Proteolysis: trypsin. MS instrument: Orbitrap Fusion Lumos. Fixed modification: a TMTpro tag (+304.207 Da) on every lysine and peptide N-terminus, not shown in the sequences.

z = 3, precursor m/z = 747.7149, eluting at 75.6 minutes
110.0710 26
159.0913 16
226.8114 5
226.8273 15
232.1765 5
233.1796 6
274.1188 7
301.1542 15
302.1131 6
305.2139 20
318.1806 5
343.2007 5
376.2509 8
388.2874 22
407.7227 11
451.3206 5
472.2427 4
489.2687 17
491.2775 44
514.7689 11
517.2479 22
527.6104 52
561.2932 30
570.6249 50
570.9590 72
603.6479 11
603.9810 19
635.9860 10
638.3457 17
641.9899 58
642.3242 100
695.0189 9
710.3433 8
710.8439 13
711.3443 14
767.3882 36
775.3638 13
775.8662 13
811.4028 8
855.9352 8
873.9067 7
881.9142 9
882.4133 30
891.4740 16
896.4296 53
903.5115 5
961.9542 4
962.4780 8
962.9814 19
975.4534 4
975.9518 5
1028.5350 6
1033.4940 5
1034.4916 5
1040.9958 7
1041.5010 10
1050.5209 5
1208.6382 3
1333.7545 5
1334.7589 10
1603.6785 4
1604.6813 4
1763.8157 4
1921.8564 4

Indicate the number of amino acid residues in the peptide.
13 residues long.

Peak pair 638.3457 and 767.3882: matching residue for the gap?
Observed 129.0425, residue mass 129.0426, matched to glutamate (E).

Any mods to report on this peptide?
No reportable modification.

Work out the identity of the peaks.
imm(H) at 110.0710; imm(W) at 159.0913; whole tag at 305.2139; y2 at 318.1806; b1 at 376.2509; b2 at 491.2775; b6^2 at 517.2479; b3 at 638.3457; b4 at 767.3882; b5 at 896.4296; b11^2 at 962.4780; b6 at 1033.4940; b6 M+1 at 1034.4916; y7 at 1208.6382

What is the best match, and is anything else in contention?
ADFEEHKDEVDWL [0.99]

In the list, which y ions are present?
y2 and y7.

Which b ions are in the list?
b1, b2, b3, b4, b5, b6 and b11.